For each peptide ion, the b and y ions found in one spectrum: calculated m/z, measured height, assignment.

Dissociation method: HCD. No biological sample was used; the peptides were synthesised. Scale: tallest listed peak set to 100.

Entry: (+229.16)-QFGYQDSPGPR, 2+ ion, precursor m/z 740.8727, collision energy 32
175.119 5 y1
272.172 2 y2
329.193 2 y3
358.229 31 b1
426.246 12 y4
505.297 11 b2
513.278 100 y5
562.319 7 b3
628.305 2 y6
725.382 8 b4
756.363 3 y7
853.441 6 b5
919.427 2 y8
968.468 70 b6
976.448 11 y9
1055.500 15 b7
1123.517 20 y10
1209.574 5 b9

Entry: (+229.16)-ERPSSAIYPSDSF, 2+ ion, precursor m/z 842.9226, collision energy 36
166.086 23 y1
253.118 28 y2
359.213 6 b1
368.145 4 y3
429.238 41 b6²⁺
455.177 4 y4
485.780 72 b7²⁺
515.314 17 b2
552.230 70 y5
567.311 100 b8²⁺
615.838 12 b9²⁺
659.354 15 b10²⁺
715.293 20 y6
716.867 92 b11²⁺
760.383 11 b12²⁺
786.431 6 b5
857.468 35 b6
970.552 64 b7
1133.615 75 b8
1317.700 3 b10
1326.632 2 y12
1432.727 9 b11

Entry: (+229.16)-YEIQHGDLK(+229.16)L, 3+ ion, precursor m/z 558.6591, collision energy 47
393.234 27 b1
450.742 2 b5²⁺
456.279 2 y6²⁺
489.360 16 y2
522.276 100 b2
536.767 4 b7²⁺
602.444 13 y3
635.360 27 b3
717.471 4 y4
763.419 13 b4
774.492 11 y5
911.551 2 y6

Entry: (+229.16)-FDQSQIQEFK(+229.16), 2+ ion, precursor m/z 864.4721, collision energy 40
376.276 47 y1
377.239 24 b1
492.266 100 b2
523.344 40 y2
620.324 29 b3
652.387 19 y3
707.356 27 b4
780.445 24 y4
835.415 48 b5
893.529 10 y5
948.499 14 b6
1076.557 13 b7
1108.620 7 y7
1205.600 5 b8

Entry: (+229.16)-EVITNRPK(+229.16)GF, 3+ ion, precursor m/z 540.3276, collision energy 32
166.086 7 y1
223.108 5 y2
339.213 15 y4²⁺
359.213 18 b1
417.263 3 y5²⁺
458.281 31 b2
471.782 54 b6²⁺
474.285 5 y6²⁺
520.309 5 b7²⁺
524.809 10 y7²⁺
571.365 45 b3
580.366 11 y3
581.351 15 y8²⁺
630.885 46 y9²⁺
672.413 21 b4
677.418 100 y4
786.456 9 b5
1048.610 3 y7